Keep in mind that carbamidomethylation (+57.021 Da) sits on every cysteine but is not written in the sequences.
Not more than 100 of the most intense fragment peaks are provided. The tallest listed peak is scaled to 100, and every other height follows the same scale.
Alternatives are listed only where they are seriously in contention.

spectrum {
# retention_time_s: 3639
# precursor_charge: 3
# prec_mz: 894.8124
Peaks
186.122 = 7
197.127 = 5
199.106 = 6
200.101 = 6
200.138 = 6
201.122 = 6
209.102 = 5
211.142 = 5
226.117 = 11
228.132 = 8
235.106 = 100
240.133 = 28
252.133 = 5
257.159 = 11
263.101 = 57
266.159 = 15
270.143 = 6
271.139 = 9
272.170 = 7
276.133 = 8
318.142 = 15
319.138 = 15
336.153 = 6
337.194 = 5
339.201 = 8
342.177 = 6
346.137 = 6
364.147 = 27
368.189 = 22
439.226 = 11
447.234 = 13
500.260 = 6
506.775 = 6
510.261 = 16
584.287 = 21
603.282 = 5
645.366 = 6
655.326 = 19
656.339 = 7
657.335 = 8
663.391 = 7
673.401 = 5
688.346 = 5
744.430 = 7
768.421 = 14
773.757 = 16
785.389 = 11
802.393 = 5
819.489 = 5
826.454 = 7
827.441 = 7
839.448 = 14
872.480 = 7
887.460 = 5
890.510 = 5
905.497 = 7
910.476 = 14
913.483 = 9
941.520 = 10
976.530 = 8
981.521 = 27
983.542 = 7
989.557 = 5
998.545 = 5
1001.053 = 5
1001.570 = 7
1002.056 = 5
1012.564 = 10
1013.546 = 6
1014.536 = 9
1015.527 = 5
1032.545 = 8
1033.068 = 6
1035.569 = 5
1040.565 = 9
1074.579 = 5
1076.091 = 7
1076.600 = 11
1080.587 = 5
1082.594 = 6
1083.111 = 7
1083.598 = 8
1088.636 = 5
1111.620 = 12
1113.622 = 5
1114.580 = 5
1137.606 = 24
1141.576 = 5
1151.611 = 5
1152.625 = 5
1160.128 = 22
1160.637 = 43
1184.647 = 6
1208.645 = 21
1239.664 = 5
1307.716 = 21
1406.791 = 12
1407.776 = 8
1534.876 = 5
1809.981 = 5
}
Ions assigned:
* 319.138 = y2 +YH
* 447.234 = y3 +K
* 584.287 = y4 +H
* 655.326 = y5 +A
* 768.421 = y6 +L
* 839.448 = y7 +A
* 910.476 = y8 +A
* 981.521 = y9 +A
* 1080.587 = y10 +V
* 1137.606 = y11 +G
* 1208.645 = y12 +A
* 1307.716 = y13 +V
* 1406.791 = y14 +V
* 1534.876 = y15 +K
* 1809.981 = y17 +FQ
* 905.497 = y17(2+)
* 976.530 = y19(2+) +AA
* 1040.565 = y20(2+) +Q
* 1076.091 = y21(2+) +A
* 1111.620 = y22(2+) +A
* 1160.128 = y23(2+) +P
* 773.757 = y23(3+)
* 263.101 = b2 +DF
* 364.147 = b3 +T
* 603.282 = b6 +PAA
* 688.346 = b13(2+)
* 1014.536 = b21(2+)
* 1151.611 = y23-NH3(2+)
* 346.137 = b3-H2O
* 913.483 = b19-H2O(2+)
* 235.106 = a2
* 336.153 = a3
* 199.106 = int TP
* 200.101 = int AQ
* 209.102 = int AH
* 228.132 = int VAG
* 240.133 = int PAA
* 252.133 = int TPA-H2O
* 257.159 = int QK
* 266.159 = int HK
* 270.143 = int TPA
* 271.139 = int AAQ
* 276.133 = int FQ
* 337.194 = int AHK
* 342.177 = int AAQA
* 368.189 = int PAAQ
* 439.226 = int PAAQA
* 500.260 = int AHKY
* 510.261 = int PAAQAA
* 1076.600 = y21(2+)+i
* 1160.637 = y23(2+)+i
Leading candidate: DFTPAAQAAFQKVVAGVAAALAHKYH
Reliability: 0.99
Mods: none
Calculated mass: 2681.4078 Da
Precursor error: +2.8 ppm
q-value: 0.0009
Measured neutral mass: 2681.415 Da

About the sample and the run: Sample conditions: material: liver. Cleaved with trypsin. Method used for fragmentation: HCD.